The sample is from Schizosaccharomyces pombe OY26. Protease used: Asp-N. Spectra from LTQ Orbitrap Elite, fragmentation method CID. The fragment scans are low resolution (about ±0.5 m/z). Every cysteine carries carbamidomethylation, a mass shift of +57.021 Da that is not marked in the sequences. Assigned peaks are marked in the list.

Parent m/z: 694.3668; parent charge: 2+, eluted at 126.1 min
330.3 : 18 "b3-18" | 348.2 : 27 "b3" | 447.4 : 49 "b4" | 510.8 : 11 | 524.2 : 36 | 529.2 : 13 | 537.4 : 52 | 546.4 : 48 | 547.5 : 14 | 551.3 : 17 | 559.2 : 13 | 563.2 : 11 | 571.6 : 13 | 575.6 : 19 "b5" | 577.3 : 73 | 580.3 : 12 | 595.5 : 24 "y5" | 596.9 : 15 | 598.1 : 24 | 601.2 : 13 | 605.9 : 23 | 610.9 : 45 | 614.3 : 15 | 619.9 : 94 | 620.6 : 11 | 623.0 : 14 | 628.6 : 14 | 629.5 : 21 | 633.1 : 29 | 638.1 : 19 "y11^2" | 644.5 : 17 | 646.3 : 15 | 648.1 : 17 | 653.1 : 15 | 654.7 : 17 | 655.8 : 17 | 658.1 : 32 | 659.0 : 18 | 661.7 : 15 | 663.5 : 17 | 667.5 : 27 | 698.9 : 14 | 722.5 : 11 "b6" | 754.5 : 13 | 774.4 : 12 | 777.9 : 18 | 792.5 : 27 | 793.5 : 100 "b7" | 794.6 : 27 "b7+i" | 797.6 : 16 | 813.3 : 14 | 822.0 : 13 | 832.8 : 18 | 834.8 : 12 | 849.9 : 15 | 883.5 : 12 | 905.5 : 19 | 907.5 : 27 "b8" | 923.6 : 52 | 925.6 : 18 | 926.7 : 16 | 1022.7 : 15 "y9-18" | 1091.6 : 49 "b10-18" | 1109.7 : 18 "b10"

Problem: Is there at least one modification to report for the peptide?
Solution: Yes, the peptide has acetylation on the N-terminus.

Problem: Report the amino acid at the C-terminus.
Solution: L/I = leucine or isoleucine.

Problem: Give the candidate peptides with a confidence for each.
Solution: (ac)-ASFVKFANTTFL [99%]

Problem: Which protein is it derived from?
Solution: Uncharacterized ABC transporter ATP-binding protein C323.04 (SPAC323.04, Q9UT95), residues 2 to 13.

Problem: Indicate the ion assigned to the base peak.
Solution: It is b7 at m/z 793.5: the first 7 residues (ASFVKFA), charge 1+.

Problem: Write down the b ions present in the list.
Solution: b3, b4, b5, b6, b7, b8 and b10.

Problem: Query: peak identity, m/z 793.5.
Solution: Ion: b7. m/z: 793.5. Corresponds to the first 7 residues (ASFVKFA), charge 1+.